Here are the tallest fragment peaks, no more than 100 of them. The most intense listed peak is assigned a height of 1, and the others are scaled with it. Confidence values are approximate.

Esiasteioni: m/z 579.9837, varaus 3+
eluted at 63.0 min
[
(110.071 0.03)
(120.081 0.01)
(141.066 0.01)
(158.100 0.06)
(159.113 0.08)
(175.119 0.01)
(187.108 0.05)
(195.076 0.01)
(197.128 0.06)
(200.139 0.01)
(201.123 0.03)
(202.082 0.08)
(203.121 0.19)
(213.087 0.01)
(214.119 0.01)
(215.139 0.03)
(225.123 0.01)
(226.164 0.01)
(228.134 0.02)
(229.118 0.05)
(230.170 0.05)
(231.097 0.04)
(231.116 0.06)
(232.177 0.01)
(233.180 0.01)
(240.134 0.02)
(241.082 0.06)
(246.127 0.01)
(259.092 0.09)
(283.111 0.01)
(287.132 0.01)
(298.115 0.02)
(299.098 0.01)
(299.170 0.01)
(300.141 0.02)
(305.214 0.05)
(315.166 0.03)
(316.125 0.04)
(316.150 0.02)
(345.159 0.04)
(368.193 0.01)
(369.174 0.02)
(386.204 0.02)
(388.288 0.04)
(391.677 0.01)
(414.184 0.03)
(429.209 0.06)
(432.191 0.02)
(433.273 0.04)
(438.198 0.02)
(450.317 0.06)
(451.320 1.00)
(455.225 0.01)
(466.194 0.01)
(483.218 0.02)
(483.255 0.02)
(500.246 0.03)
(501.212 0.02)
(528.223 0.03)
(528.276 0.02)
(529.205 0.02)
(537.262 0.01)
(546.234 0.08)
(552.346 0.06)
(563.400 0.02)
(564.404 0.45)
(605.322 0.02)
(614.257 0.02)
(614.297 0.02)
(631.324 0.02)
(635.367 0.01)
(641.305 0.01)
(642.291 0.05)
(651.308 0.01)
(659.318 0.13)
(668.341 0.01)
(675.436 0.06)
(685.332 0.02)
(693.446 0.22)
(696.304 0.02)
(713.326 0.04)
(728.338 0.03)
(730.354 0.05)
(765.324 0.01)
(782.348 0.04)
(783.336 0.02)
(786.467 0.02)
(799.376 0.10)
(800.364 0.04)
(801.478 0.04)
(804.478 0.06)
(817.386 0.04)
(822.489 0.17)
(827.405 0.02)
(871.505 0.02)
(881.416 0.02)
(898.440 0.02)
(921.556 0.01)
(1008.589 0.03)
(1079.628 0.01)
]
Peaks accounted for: y1 +K(tmtpro) at 451.320, y1++ at 226.164, y2 +L at 564.404, y3 +E at 693.446, y4 +E at 822.489, y5 +V at 921.556, y6 +S at 1008.589, y7 +A at 1079.628, b2 +MV at 231.116, b3 +N at 345.159, b4 +S at 432.191, b5 +N at 546.234, b6 +L at 659.318, b7 +A at 730.354, b8 +S at 817.386, y3-H2O at 675.436, y4-H2O at 804.478, b4-H2O at 414.184, b5-H2O at 528.223, b5-NH3 at 529.205, b6-H2O at 641.305, b6-NH3 at 642.291, b7-NH3 at 713.326, b8-H2O at 799.376, b8-NH3 at 800.364, b9-H2O at 898.440, a2 at 203.121, a6 at 631.324, int(SV-CO) at 159.113, int(SV) at 187.108, int(NL-CO) at 200.139, int(VE-CO) at 201.123, int(NS) at 202.082, int(VN) at 214.119, int(NL) at 228.134, int(VE) at 229.118, int(EE-CO) at 231.097, int(EE-H2O) at 241.082, int(EE) at 259.092, int(NSN-H2O) at 298.115, int(NLA) at 299.170, int(SNL) at 315.166, int(NSN) at 316.125, int(SVE) at 316.150, int(SNLA) at 386.204, int(NSNL) at 429.209, cleaved tag at 305.214
Sequence: MVNSNLASVEELK(tmtpro) - confident
Modifications: a TMTpro tag on K13
Matched intensity: 77%
Bonds covered: 11 of 12

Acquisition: Material from Rattus norvegicus was analysed. Sample details: material: hippocampus; time: young adult (8 weeks old at start); tmt mix: ethanol gavage and water gavage rats; fraction: 17. Proteins were digested with trypsin. Instrument = Q Exactive HF.